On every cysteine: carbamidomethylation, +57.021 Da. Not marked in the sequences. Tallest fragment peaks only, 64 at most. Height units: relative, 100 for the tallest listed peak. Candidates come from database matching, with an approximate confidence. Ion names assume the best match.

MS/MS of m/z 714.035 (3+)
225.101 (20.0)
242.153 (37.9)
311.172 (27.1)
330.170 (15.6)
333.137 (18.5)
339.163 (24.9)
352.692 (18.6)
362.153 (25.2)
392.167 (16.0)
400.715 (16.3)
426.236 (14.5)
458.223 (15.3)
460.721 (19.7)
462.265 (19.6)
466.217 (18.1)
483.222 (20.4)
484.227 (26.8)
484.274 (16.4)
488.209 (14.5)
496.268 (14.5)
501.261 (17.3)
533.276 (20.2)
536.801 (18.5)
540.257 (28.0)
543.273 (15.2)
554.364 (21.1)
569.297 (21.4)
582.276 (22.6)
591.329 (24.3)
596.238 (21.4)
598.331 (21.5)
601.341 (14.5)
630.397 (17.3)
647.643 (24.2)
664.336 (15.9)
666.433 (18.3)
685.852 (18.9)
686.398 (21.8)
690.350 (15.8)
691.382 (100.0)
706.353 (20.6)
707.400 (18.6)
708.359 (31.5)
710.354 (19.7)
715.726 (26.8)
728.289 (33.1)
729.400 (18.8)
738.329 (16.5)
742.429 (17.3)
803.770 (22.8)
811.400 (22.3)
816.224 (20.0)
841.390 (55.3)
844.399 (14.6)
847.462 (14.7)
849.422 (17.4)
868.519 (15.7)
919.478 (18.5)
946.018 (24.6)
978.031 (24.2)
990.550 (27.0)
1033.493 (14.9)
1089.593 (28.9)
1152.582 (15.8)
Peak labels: 311.172 is a4+, 339.163 is b4+, 458.223 is internal DLTQ, 462.265 is y4+, 483.222 is b6+, 596.238 is b7-H2O+, 691.382 is y6+, 708.359 is p-NH3+++, 728.289 is b8+, 841.390 is b9+, 919.478 is y8+, 978.031 is y19-NH3++, 1033.493 is b11-H2O+, 1089.593 is y10+
Proposed peptides: {"(-17.03)-QGGLGSMNIPLVADLTQSISR": "90%"}
Molecular formula: C91H154N26O31S
Monoisotopic mass: 2139.0994 Da
Cleavages seen: 8 of 20
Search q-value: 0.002
Observed mass: 2139.083 Da
Order not shown by the fragments: Q1-L4, G5-S6, M7-N8, P10-L11, V12-A13, D14-L15, T16-Q17, S18-R21

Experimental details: Sample conditions: extract: PBS wash with protease inhibitors. Protein digestion was performed with trypsin. Instrument | timsTOF Pro.